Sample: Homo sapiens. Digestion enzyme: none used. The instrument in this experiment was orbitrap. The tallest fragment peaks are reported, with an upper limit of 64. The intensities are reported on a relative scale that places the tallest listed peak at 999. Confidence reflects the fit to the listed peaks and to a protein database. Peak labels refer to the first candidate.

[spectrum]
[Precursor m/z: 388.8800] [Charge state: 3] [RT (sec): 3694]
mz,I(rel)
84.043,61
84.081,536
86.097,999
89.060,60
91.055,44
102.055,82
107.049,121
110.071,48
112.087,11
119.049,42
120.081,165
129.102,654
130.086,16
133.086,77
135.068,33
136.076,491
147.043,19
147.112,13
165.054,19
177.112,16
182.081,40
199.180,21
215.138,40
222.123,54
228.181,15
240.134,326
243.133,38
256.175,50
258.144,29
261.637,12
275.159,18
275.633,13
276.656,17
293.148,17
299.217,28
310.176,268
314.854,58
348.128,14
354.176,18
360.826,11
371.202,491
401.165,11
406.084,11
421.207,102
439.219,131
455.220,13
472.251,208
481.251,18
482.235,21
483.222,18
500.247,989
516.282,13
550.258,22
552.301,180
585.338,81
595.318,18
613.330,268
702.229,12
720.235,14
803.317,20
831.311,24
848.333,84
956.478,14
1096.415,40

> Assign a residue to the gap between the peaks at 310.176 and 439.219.
The residue mass of glutamate (E) is 129.043, which matches the gap of 129.043.

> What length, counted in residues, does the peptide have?
It has 9 residues.

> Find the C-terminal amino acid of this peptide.
Y = tyrosine.

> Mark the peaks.
imm(E-H2O) = 84.043 | imm(K-NH3) = 84.081 | imm(L/I) = 86.097 | imm(E) = 102.055 | imm(R-NH3) = 112.087 | b2-NH3++ = 120.081 | imm(Y) = 136.076 | y1 = 182.081 | int EL-CO = 215.138 | a2 = 228.181 | int EK-H2O = 240.134 | int EL = 243.133 | b2 = 256.175 | int EK = 258.144 | y4++ = 276.656 | y2-NH3 = 293.148 | y2 = 310.176 | b3-NH3 = 354.176 | b3 = 371.202 | y3-H2O = 421.207 | y3 = 439.219 | a4 = 472.251 | b4-H2O = 482.235 | b4-NH3 = 483.222 | b4 = 500.247 | y4 = 552.301 | a5 = 585.338 | b5-H2O = 595.318 | b5 = 613.330

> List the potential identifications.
{"RVDELLEKY": "99%"}

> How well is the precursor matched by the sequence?
m/z (calc) = 388.8802; error = -0.4 ppm.

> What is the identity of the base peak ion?
m/z 86.097 = imm(L/I); the immonium ion of leucine or isoleucine.

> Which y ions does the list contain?
y1, y2, y3 and y4.

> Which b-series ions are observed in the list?
b2, b3, b4 and b5.